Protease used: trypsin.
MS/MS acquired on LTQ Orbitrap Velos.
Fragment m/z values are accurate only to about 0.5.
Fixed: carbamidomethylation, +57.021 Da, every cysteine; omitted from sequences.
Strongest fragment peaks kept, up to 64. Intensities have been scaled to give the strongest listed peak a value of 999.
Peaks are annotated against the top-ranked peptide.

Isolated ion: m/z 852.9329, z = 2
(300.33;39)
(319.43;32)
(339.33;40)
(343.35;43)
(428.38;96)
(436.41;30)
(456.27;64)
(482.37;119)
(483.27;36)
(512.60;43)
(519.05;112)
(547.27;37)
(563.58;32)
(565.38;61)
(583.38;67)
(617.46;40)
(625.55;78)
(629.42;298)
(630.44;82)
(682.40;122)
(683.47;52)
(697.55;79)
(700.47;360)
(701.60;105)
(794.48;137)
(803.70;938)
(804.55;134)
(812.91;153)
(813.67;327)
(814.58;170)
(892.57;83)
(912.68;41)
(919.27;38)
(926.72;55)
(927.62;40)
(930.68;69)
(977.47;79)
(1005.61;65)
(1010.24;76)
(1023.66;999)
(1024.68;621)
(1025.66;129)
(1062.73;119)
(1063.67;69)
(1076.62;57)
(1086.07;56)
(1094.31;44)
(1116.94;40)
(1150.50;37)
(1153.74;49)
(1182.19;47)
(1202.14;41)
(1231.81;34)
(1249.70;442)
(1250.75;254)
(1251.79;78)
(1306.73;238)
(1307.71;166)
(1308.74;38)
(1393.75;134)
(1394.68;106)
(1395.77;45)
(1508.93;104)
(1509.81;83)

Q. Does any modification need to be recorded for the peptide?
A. No, nothing to report.

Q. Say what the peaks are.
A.
ion	m/z
y3	319.43
a5	428.38
b5	456.27
y4	482.37
y4 isotope	483.27
y9^2	512.60
y11^2	625.55
y5	629.42
y5 isotope	630.44
b7	682.40
y13^2	697.55
y6	700.47
y6 isotope	701.60
y15-18^2	794.48
y15^2	803.70
y7	813.67
y7 isotope	814.58
b9	892.57
y8	926.72
y8 isotope	927.62
y9	1023.66
y9 isotope	1024.68
b11	1076.62
y11-18	1231.81
y11	1249.70
y11 isotope	1250.75
y12	1306.73
y12 isotope	1307.71
y13	1393.75
y13 isotope	1394.68
y14	1508.93
y14 isotope	1509.81

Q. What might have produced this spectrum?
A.
* VPDSGPEPILAFYGSR (confident)

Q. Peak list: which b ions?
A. b5, b7, b9 and b11.

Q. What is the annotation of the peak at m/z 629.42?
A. m/z: 629.42 | Ion: y5 | Description: the last 5 residues (FYGSR), charge 1+

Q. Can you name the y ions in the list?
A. y3, y4, y5, y6, y7, y8, y9, y11, y12, y13, y14 and y15.